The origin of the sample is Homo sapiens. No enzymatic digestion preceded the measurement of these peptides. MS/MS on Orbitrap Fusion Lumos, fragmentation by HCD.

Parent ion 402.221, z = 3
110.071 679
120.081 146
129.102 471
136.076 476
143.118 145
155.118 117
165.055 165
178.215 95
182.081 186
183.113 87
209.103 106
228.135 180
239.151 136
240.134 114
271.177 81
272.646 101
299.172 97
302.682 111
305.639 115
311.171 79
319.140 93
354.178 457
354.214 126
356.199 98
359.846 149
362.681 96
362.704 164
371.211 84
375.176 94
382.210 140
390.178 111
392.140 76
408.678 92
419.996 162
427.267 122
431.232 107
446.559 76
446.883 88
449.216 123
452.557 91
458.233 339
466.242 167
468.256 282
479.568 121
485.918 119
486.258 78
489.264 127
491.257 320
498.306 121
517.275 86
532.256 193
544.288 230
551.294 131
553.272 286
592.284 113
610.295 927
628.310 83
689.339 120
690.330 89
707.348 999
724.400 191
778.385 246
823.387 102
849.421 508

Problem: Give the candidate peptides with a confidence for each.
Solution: VQKAAPGSQRY
Estimated confidence: 0.99

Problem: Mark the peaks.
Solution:
- 707.348: y6
- 610.295: y5
- 849.421: y8
- 136.076: imm. Y
- 354.178: y6^2
- 553.272: y4
- 778.385: y7
- 544.288: y10-H2O^2
- 182.081: y1
- 228.135: b2
- 466.242: y3
- 489.264: y9^2
- 449.216: y3-NH3
- 427.267: b4
- 498.306: b5
- 689.339: y6-H2O
- 240.134: int AAP
- 592.284: y5-H2O
- 271.177: int KAA